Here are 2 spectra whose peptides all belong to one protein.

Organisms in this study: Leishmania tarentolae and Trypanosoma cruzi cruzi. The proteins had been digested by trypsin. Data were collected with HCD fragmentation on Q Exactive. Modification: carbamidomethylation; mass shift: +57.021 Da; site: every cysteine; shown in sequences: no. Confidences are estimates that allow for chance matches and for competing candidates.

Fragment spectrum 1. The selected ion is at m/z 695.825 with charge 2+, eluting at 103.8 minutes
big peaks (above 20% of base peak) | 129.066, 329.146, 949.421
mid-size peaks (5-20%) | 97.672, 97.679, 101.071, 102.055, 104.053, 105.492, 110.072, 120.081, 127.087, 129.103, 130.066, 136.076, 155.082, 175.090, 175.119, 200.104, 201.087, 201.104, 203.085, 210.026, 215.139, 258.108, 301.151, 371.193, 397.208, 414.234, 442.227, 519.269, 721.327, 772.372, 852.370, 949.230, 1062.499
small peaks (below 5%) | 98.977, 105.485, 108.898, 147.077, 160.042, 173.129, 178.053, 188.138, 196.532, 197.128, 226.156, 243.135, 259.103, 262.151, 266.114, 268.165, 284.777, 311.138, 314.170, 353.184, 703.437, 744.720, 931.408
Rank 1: AGAELPMSDWASR (near certain)
Interpreted peaks: 101.071 [a2], 102.055 [imm. E], 104.053 [imm. M], 129.066 [b2], 175.119 [y1], 200.104 [b3], 201.087 [int(AE)], 215.139 [int(EL-CO)], 243.135 [int(EL)], 258.108 [int(GAE)], 262.151 [y2], 301.151 [a4], 311.138 [b4-H2O], 314.170 [int(AEL)], 329.146 [b4], 371.193 [int(GAEL)], 414.234 [a5], 442.227 [b5], 519.269 [y4], 721.327 [y6], 852.370 [y7], 931.408 [y8-H2O], 949.421 [y8], 1062.499 [y9]

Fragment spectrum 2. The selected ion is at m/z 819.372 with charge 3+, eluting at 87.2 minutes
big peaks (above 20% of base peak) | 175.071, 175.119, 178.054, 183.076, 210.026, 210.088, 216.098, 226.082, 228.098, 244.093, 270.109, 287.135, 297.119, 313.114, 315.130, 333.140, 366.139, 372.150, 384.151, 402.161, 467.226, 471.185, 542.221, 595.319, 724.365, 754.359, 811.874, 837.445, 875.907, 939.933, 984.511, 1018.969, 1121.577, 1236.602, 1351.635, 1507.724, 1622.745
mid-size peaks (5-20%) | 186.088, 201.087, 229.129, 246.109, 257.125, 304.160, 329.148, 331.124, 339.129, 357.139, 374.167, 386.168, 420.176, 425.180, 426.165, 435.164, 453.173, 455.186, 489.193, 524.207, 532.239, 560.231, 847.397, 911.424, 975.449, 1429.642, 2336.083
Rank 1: ASSSSSAGAGAN(deam)GVDDHFLEKYER (near certain)
Interpreted peaks: 175.071 [int(SS)], 175.119 [y1], 186.088 [int(GAG)], 216.098 [int(SAG)], 228.098 [b3-H2O], 244.093 [int(GAN(deam))], 246.109 [b3], 257.125 [int(AGAG)], 287.135 [y2-NH3], 304.160 [y2], 315.130 [b4-H2O], 333.140 [b4], 402.161 [b5-H2O], 420.176 [b5], 467.226 [y3], 489.193 [b6-H2O], 560.231 [b7-H2O], 595.319 [y4], 724.365 [y5], 754.359 [y12^2], 811.874 [y13^2], 837.445 [y6], 847.397 [y14^2], 875.907 [y15^2], 911.424 [y16^2], 939.933 [y17^2], 975.449 [y18^2], 984.511 [y7], 1018.969 [y19^2], 1121.577 [y8], 1236.602 [y9], 1351.635 [y10], 1507.724 [y12], 1622.745 [y13]

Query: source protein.
Uncharacterized protein (LtaPh_2719700, A0A640KKQ5, Leishmania tarentolae).

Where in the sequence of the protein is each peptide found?
AGAELPMSDWASR (96-108), ASSSSSAGAGANGVDDHFLEKYER (1033-1056).

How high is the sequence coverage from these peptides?
3% coverage, from 37 of 1249 residues.